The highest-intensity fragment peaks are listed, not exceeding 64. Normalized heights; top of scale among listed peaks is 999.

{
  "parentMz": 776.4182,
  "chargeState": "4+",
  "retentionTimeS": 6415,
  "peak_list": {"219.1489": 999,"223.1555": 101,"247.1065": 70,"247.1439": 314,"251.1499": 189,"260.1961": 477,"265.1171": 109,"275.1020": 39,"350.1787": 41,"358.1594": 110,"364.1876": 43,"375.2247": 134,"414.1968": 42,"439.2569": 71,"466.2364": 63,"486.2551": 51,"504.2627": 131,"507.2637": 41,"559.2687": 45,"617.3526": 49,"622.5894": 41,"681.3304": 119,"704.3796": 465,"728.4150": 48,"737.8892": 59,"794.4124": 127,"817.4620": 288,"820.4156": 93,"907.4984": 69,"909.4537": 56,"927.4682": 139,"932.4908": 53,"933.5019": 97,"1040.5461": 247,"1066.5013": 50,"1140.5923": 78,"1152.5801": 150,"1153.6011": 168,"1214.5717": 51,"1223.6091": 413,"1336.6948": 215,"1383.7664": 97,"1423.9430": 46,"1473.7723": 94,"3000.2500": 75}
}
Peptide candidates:
- FVLSAGHGSALLYSLLHLAGYDLSIEDLK, probability 99%
Molecular formula: C144H224N34O42 | Cleavages seen: 14 of 28 | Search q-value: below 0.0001 | From protein: Transketolase (tkt, A0A0B6ALW7) | Taxon: Priestia megaterium | Precursor neutral mass: 3101.644 Da
Identified fragments:
219.15: a2
223.16: internal-LH-CO
247.14: b2
251.15: internal-LH
260.20: y2
358.16: internal-IED
364.19: internal-LYS
375.22: y3
486.26: y4-H2O
504.26: y4
617.35: y5
704.38: y6
817.46: y7
909.45: b10-H2O
927.47: b10
932.49: y8
1040.55: b11
1152.58: y10
1223.61: y11
1336.69: y12
1473.77: y13

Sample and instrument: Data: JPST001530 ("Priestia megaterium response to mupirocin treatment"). Sample from Priestia megaterium NBRC 15308 = ATCC 14581. Sample conditions: strain: NBRC 15308 (ATCC 14581). Enzyme: trypsin. Instrument: Q Exactive.